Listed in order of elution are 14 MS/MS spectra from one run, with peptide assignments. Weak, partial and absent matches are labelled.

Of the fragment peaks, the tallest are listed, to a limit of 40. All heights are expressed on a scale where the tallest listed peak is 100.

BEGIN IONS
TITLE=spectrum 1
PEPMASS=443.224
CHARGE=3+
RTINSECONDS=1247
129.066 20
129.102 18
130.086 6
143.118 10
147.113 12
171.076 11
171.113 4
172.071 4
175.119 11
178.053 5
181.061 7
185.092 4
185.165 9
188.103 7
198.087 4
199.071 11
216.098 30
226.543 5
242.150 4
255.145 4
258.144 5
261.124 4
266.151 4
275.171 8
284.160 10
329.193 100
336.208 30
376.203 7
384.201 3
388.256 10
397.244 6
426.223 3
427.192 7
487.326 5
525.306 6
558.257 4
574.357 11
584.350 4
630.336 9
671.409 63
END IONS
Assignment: IVC(+57.02)STHGPVW(+15.99)R
Reliability: long shot
Annotation:
m/z 175.119: y1+
m/z 630.336: y5+
m/z 384.201: y6++
m/z 558.257: y9++
m/z 185.165: a2+

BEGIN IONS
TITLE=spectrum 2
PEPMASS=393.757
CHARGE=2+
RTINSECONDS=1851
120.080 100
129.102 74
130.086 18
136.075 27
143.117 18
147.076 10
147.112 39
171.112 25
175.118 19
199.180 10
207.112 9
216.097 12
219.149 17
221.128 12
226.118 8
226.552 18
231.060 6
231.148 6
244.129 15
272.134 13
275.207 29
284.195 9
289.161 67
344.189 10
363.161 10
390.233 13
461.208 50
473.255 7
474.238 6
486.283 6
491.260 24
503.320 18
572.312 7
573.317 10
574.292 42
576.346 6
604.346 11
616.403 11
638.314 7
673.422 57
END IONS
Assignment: LGLIDKK
Reliability: near certain
Formula: C36H67N9O10
Share of listed intensity explained: 37%
Source protein: Fibronectin type-III domain-containing protein (Ferpe_1845, H9UEF3)
Annotation:
m/z 147.112: y1+
m/z 275.207: y2+
m/z 390.233: y3+
m/z 503.320: y4+
m/z 616.403: y5+
m/z 673.422: y6+
m/z 171.112: b2+
m/z 284.195: b3+
m/z 129.102: y1-H2O+
m/z 130.086: y1-NH3+
m/z 143.117: a2+

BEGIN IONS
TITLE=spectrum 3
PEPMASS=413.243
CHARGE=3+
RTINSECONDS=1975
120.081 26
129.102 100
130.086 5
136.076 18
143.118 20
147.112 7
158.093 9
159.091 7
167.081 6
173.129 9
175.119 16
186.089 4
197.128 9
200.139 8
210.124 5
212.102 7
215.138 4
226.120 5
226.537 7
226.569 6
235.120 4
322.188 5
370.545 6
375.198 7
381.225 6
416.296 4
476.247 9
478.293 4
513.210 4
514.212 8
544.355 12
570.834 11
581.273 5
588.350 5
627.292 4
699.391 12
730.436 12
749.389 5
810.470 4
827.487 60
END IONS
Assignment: PNAKPWQIRK
Reliability: near certain
Formula: C57H92N18O13
Share of listed intensity explained: 51%
Annotation:
m/z 147.112: y1+
m/z 416.296: y3+
m/z 544.355: y4+
m/z 730.436: y5+
m/z 827.487: y6+
m/z 478.293: y7++
m/z 570.834: y9++
m/z 212.102: b2+
m/z 129.102: y1-H2O+
m/z 130.086: y1-NH3+
m/z 200.139: y3-NH3++
m/z 159.091: immonium W

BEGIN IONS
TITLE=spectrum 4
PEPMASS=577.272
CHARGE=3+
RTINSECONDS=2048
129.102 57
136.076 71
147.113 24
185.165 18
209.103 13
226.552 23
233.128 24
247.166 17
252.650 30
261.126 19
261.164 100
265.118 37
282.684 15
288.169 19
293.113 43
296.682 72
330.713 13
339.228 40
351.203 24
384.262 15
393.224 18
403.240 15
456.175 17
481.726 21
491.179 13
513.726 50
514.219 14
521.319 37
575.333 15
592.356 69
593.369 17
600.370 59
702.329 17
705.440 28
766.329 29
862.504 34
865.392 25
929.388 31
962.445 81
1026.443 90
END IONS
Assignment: none found

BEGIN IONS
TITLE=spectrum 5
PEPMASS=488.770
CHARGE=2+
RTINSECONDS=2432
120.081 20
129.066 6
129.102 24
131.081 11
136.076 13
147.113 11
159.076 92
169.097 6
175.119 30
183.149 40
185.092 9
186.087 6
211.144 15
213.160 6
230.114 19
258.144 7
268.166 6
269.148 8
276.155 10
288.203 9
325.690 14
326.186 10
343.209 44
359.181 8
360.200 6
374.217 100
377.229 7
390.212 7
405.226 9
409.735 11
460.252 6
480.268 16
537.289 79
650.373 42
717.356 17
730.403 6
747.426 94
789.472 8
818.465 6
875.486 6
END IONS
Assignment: TGAPLGHPAR
Reliability: near certain
Formula: C42H69N15O12
Share of listed intensity explained: 79%
Source protein: Enoyl-(Acyl-carrier-protein) reductase II (Ferpe_0889, H9UBV8)
Annotation:
m/z 175.119: y1+
m/z 343.209: y3+
m/z 480.268: y4+
m/z 537.289: y5+
m/z 269.148: y5++
m/z 650.373: y6+
m/z 325.690: y6++
m/z 747.426: y7+
m/z 374.217: y7++
m/z 818.465: y8+
m/z 409.735: y8++
m/z 875.486: y9+
m/z 159.076: b2+
m/z 230.114: b3+
m/z 326.186: y3-NH3+
m/z 730.403: y7-NH3+
m/z 131.081: a2+
m/z 129.066: int GA
m/z 169.097: int AP
m/z 183.149: int PL-CO
m/z 211.144: int PL
m/z 268.166: int PLG
m/z 405.226: int PLGH

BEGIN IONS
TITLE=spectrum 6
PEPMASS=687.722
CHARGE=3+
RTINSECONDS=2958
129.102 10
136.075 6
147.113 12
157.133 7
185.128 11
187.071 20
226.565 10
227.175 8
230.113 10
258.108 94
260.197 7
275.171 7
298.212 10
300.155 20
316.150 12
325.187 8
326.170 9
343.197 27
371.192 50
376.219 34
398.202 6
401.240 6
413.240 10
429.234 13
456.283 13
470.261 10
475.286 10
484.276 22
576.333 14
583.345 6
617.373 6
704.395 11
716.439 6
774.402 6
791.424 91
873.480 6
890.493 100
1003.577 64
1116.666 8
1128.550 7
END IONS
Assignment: VGGKVQIVGDDLYVTNVKR as its M+1 isotope
Reliability: toss-up
Annotation:
m/z 617.373: y5+
m/z 716.439: y6+
m/z 325.187: b4-NH3+
m/z 129.102: a2+
m/z 136.075: immonium Y

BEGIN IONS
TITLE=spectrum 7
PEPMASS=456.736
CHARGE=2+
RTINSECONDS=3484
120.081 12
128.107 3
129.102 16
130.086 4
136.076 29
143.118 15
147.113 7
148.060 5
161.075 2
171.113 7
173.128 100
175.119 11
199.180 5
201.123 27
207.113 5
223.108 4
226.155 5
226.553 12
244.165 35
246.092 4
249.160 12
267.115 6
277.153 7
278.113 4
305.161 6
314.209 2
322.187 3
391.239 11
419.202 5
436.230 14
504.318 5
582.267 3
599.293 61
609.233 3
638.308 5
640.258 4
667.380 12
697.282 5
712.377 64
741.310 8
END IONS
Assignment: GGMYIFPK
Reliability: near certain
Formula: C44H65N9O10S
Share of listed intensity explained: 23%
Source protein: ABC-type dipeptide transport system, periplasmic component (Ferpe_1837, H9UEE5)
Annotation:
m/z 147.113: y1+
m/z 244.165: y2+
m/z 504.318: y4+
m/z 667.380: y5+
m/z 246.092: b3+
m/z 129.102: y1-H2O+
m/z 130.086: y1-NH3+
m/z 226.155: y2-H2O+
m/z 120.081: immonium F
m/z 136.076: immonium Y

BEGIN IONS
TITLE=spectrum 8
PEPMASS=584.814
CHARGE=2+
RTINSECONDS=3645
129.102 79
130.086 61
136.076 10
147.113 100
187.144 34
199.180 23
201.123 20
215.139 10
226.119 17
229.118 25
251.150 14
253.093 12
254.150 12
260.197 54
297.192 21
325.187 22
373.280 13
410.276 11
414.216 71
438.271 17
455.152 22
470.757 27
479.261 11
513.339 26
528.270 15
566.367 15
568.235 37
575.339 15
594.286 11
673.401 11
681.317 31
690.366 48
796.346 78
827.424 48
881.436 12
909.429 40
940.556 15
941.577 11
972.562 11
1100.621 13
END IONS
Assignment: LDIHDSDILK
Reliability: near certain
Formula: C51H85N13O18
Share of listed intensity explained: 72%
Annotation:
m/z 147.113: y1+
m/z 260.197: y2+
m/z 373.280: y3+
m/z 575.339: y5+
m/z 690.366: y6+
m/z 827.424: y7+
m/z 414.216: y7++
m/z 470.757: y8++
m/z 528.270: y9++
m/z 229.118: b2+
m/z 479.261: b4+
m/z 594.286: b5+
m/z 681.317: b6+
m/z 796.346: b7+
m/z 909.429: b8+
m/z 129.102: y1-H2O+
m/z 130.086: y1-NH3+
m/z 201.123: a2+
m/z 881.436: a8+
m/z 251.150: int IH
m/z 253.093: int HD
m/z 455.152: int HDSD

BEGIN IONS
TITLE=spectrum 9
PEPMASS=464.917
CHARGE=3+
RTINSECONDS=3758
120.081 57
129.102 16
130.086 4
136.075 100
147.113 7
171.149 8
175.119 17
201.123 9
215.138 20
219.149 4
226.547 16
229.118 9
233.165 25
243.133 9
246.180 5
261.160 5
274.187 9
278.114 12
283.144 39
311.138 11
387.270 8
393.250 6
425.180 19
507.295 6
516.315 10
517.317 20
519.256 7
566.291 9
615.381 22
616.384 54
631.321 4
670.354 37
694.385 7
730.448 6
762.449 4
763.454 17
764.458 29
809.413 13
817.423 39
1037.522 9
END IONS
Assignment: LEIDIDKYEVR
Reliability: near certain
Formula: C62H101N15O21
Share of listed intensity explained: 28%
Source protein: Response regulator with CheY-like receiver domain and winged-helix DNA-binding domain (Ferpe_0080, H9U9P9)
Annotation:
m/z 175.119: y1+
m/z 274.187: y2+
m/z 566.291: y4+
m/z 694.385: y5+
m/z 809.413: y6+
m/z 1037.522: y8+
m/z 243.133: b2+
m/z 631.321: y10-H2O++
m/z 215.138: a2+
m/z 136.075: immonium Y

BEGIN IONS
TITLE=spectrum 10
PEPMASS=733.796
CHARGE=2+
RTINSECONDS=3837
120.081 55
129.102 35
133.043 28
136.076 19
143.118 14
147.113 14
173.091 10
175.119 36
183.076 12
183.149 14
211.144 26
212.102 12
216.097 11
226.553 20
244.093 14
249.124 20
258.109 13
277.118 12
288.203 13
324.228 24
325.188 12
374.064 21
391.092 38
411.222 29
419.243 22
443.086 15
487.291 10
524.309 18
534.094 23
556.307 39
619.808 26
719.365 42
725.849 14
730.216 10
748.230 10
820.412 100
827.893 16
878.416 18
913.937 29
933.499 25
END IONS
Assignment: C(+39.99)DDC(+57.02)ITYHMIR
Reliability: likely
Annotation:
m/z 175.119: y1+
m/z 288.203: y2+
m/z 419.243: y3+
m/z 556.307: y4+
m/z 719.365: y5+
m/z 820.412: y6+
m/z 933.499: y7+
m/z 374.064: b3+
m/z 534.094: b4+
m/z 748.230: b6+
m/z 730.216: b6-H2O+
m/z 391.092: int DDC(+57.02)
m/z 133.043: immonium C(cam)
m/z 136.076: immonium Y

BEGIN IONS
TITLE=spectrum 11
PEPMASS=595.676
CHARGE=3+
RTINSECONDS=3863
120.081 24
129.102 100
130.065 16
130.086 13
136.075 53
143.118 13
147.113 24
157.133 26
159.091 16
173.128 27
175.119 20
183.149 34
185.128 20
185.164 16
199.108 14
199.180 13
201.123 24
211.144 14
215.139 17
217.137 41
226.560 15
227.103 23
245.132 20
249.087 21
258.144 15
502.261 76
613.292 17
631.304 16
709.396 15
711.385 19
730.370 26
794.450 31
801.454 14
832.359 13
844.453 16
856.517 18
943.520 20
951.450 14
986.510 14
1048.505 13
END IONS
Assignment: IAYGPGLEKPVSLALEK
Reliability: likely
Annotation:
m/z 147.113: y1+
m/z 856.517: y8+
m/z 185.128: b2+
m/z 502.261: b5+
m/z 129.102: y1-H2O+
m/z 130.086: y1-NH3+
m/z 258.144: y2-H2O+
m/z 157.133: a2+
m/z 136.075: immonium Y

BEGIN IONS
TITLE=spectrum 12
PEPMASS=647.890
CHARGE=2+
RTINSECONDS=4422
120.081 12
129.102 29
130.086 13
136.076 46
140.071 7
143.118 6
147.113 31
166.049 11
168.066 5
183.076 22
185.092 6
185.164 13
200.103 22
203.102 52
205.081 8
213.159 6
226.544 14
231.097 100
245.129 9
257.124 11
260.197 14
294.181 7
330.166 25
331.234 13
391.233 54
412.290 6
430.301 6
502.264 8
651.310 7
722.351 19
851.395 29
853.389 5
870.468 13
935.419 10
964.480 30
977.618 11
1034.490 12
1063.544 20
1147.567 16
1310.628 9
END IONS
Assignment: AVKIPVIAAGGIAD
Reliability: toss-up
Annotation:
m/z 205.081: y2+
m/z 412.290: b4+
m/z 977.618: b11+
m/z 143.118: a2+

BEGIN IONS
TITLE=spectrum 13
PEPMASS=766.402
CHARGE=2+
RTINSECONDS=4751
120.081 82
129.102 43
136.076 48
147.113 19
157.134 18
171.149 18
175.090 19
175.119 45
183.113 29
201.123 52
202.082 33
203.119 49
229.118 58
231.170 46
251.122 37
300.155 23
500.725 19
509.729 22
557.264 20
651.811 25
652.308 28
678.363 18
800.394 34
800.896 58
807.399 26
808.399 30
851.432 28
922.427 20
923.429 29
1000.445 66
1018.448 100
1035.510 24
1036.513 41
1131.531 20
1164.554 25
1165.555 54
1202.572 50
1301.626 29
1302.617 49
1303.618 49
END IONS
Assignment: AMLEKGDADSIAVVL
Reliability: likely
Annotation:
m/z 231.170: y2+
m/z 1018.448: b10+
m/z 509.729: b10++
m/z 1131.531: b11+
m/z 1202.572: b12+
m/z 1000.445: b10-H2O+
m/z 500.725: b10-H2O++
m/z 557.264: b11-H2O++
m/z 175.090: a2+

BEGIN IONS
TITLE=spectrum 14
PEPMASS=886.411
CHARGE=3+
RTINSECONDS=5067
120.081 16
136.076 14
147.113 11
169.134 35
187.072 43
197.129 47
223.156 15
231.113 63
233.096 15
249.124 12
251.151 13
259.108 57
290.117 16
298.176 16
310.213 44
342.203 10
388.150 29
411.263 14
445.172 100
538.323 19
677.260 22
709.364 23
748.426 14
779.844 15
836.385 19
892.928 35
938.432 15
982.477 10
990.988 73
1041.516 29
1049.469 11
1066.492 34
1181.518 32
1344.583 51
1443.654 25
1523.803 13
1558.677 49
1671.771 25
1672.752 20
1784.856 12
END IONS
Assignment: EFE(-18.01)GMTPVLIDVYDQNDNRYEK
Reliability: long shot
Lower-ranked matches: E(-18.01)FEGMTPVLIDVYDQNDNRYEK (long shot); EFEGMT(-18.01)PVLIDVYDQNDNRYEK (long shot)
Source protein: Uncharacterized protein (Ferpe_1343, H9UD27)
Annotation (best match):
m/z 147.113: y1+
m/z 709.364: y5+
m/z 938.432: y7+
m/z 1066.492: y8+
m/z 1181.518: y9+
m/z 1344.583: y10+
m/z 1443.654: y11+
m/z 1558.677: y12+
m/z 779.844: y12++
m/z 1671.771: y13+
m/z 836.385: y13++
m/z 1784.856: y14+
m/z 892.928: y14++
m/z 990.988: y16++
m/z 1041.516: y17++
m/z 388.150: b3+
m/z 445.172: b4+
m/z 677.260: b6+
m/z 1049.469: y8-NH3+
m/z 982.477: y16-NH3++
m/z 259.108: b2-H2O+
m/z 249.124: a2+
m/z 169.134: int PV-CO
m/z 197.129: int PV
m/z 233.096: int MT
m/z 290.117: int GMT
m/z 298.176: int TPV
m/z 310.213: int PVL
m/z 342.203: int LID
m/z 411.263: int TPVL
m/z 538.323: int PVLID
m/z 120.081: immonium F
m/z 136.076: immonium Y

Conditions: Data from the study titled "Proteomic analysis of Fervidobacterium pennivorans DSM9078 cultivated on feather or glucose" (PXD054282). The sample was sourced from Fervidobacterium pennivorans DSM 9078. Conditions of this sample: strain: DSM 9078; genome: CP003260. Digestion was done with trypsin. Instrument for these spectra: Orbitrap Exploris 480.